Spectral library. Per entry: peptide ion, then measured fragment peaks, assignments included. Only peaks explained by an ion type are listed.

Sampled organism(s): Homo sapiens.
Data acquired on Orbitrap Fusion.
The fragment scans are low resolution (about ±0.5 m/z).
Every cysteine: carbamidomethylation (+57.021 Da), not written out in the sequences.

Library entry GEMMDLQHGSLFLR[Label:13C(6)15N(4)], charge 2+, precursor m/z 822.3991
159.06; 104 "a2"
185.07; 290 "y1"
187.03; 266 "b2"
298.12; 116 "y2"
318.07; 280 "b3"
420.19; 150 "y7^2+"
445.24; 125 "y3"
541.00; 96 "y9^2+"
546.22; 140 "b5-18"
564.11; 118 "b5"
598.32; 160 "y10^2+"
664.06; 179 "y11^2+"
702.39; 712 "y6"
703.43; 321 "y6 iso1"
729.43; 194 "y12^2+"
839.41; 999 "y7"
840.41; 403 "y7 iso1"
914.35; 94 "a8"
950.42; 165 "y8-17"
967.51; 536 "y8"
968.52; 181 "y8 iso1"
1080.53; 345 "y9"
1081.56; 150 "y9 iso1"
1195.54; 574 "y10"
1196.53; 232 "y10 iso1"
Assignment confidence: confident, 99%

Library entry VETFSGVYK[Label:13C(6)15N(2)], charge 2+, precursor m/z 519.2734
120.09; 214 "F immonium"
136.04; 422 "Y immonium"
155.09; 227 "y1"
201.10; 999 "a2"
229.09; 359 "b2"
318.12; 451 "y2"
474.20; 260 "y4"
561.29; 314 "y5"
708.34; 178 "y6"
809.36; 489 "y7"
810.37; 236 "y7 iso1"
938.43; 185 "y8"
Assignment confidence: confident, 99%

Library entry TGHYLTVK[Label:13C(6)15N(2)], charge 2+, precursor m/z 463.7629
110.09; 758 "H immonium"
131.13; 70 "a2"
136.06; 125 "Y immonium"
137.09; 999 "y1-18"
155.09; 517 "y1"
159.04; 61 "b2"
254.17; 146 "y2"
278.11; 110 "b3-18"
296.15; 327 "b3"
355.25; 122 "y3"
384.82; 290 "y6^2+"
413.32; 134 "y7^2+"
431.14; 104 "a4"
459.15; 167 "b4"
468.26; 184 "y4"
554.24; 67 "b5-18"
572.27; 115 "b5"
631.39; 237 "y5"
632.39; 80 "y5 iso1"
655.34; 139 "b6-18"
673.29; 70 "b6"
Assignment confidence: confident, 99%

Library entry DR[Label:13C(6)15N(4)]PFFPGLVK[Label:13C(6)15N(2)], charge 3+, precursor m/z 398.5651
120.05; 999 "F immonium"
137.09; 182 "y1-18"
155.07; 410 "y1"
236.13; 31 "y2-18"
254.13; 104 "y2"
261.20; 90 "y5^2+"
265.08; 175 "b2-17"
282.14; 129 "b2"
361.13; 34 "b3-18"
367.25; 92 "y3"
379.14; 37 "b3"
424.30; 121 "y4"
498.23; 349 "a4"
521.32; 148 "y5"
522.31; 33 "y5 iso1"
526.23; 334 "b4"
527.25; 72 "b4 iso1"
645.28; 139 "a5"
673.29; 49 "b5"
Assignment confidence: confident, 99%